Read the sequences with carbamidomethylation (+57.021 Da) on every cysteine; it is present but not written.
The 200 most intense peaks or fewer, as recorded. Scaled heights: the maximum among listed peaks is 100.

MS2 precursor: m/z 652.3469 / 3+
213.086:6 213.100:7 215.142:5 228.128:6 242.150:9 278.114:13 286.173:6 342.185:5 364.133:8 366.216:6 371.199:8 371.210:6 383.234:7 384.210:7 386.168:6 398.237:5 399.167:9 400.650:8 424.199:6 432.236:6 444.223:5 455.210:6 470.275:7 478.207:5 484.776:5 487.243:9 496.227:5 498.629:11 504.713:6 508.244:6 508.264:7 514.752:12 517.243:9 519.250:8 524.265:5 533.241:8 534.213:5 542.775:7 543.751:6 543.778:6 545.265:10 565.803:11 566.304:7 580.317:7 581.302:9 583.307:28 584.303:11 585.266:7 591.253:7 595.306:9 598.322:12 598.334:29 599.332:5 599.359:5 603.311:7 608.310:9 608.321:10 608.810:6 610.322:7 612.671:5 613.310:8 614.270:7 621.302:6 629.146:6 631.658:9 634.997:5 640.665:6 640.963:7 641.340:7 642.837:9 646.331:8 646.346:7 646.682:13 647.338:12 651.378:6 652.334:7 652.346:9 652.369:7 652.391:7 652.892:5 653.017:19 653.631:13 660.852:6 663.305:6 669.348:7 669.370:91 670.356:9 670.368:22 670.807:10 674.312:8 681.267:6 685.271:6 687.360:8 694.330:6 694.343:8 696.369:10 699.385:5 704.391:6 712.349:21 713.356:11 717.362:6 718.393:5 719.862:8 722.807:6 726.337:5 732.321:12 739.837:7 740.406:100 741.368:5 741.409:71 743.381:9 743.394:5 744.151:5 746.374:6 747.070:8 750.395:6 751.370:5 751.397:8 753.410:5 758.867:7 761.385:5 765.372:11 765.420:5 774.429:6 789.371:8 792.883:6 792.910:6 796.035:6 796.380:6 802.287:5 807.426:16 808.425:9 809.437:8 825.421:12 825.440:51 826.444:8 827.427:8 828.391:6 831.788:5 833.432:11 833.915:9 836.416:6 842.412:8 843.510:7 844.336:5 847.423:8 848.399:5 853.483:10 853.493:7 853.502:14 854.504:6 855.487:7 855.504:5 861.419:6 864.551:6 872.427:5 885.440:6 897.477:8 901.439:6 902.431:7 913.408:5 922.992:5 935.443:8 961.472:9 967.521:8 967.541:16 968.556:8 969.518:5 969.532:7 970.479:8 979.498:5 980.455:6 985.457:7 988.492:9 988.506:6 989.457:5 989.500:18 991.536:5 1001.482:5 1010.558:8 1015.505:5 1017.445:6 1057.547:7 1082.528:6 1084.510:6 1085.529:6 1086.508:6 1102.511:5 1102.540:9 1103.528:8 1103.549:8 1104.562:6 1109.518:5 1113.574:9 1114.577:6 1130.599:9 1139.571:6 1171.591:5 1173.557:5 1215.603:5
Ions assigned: {"213.09": "PD internal", "215.14": "a2", "278.11": "YN internal", "366.22": "y3-NH3", "383.23": "y3", "470.28": "y4", "542.78": "b9-H2O++", "565.80": "y10++", "566.30": "y10++ iso1", "580.32": "y5-H2O", "581.30": "y5-NH3", "583.31": "b5", "598.33": "y5", "599.33": "y5 iso1", "608.32": "b10++", "646.35": "prec-H2O+++", "646.68": "prec-NH3+++", "652.35": "prec+++", "669.37": "y6", "670.36": "b12-H2O++", "670.37": "y6 iso1", "694.34": "b6-H2O", "712.35": "b6", "713.36": "b6 iso1", "732.32": "PDEIYN internal", "740.41": "y7", "741.41": "y7 iso1", "743.38": "b13++", "792.91": "y14++", "807.43": "b7-H2O", "808.43": "b7-H2O iso1", "825.44": "b7", "826.44": "b7 iso1", "853.49": "y8", "854.50": "y8 iso1", "855.50": "y8 iso2", "967.54": "y9", "970.48": "b8-H2O", "988.49": "b8", "1085.53": "b9-NH3", "1102.54": "b9", "1103.55": "b9 iso1", "1104.56": "b9 iso2", "1113.57": "y10-NH3", "1114.58": "y10-NH3 iso1", "1130.60": "y10"}
Peptide: EIKPDEIYNLAAQSHVK [near certain]
Elemental formula: C87H139N23O28 | Precursor error: +1.5 ppm | Share of listed intensity explained: 40% | Bond coverage: 11 of 16 | From protein: GDP-mannose 4,6-dehydratase (gmd, A0ABY6HZN3) | Position in protein: 80-96 | Precursor neutral mass: 1954.019 Da | Stretches of unproven order: E1-K3, P4-D5, H15-K17

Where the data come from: The sample material stems from Candidatus Lokiarchaeum ossiferum. Sample details: material: formaldehyde-crosslinked cell lysate; treatment: anti-Lokiactin antibody pull-down; extract: immunoprecipitation, on-bead digest. Digest: trypsin. Spectra were acquired on timsTOF HT.